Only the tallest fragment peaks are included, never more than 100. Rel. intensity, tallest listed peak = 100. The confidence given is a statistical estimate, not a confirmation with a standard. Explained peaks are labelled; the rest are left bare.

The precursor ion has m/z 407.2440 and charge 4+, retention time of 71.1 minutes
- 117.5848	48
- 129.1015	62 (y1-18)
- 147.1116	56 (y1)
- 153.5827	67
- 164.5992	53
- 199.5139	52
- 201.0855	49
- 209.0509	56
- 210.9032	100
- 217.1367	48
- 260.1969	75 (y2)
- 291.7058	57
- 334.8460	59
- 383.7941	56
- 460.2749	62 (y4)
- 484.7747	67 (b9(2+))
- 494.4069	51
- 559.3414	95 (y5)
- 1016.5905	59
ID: RGIDKAVEVVVAELK
Match confidence: 0.90
Modified residues: none
Calculated monoisotopic mass: 1624.9512 Da
Error: -2.6 ppm
Share of listed intensity explained: 36%
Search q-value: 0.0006
Protein's organism: Nitrospira moscoviensis
Observed mass: 1624.947 Da
Order taken from the database: R1-V9, A12-E13

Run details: Organism(s): Nitrospira moscoviensis. Conditions of this sample: run type: fraction series; strain: M-1; genome: NZ_CP011801.1; material: cells; medium: NOB mineral salts medium with nitrite; setting: membrane bioreactor, steady state; extract: soluble protein fraction, high pH reversed-phase fractionated; fraction: high pH fraction 5. The proteins had been digested by trypsin. Mass spectrometer: Q Exactive.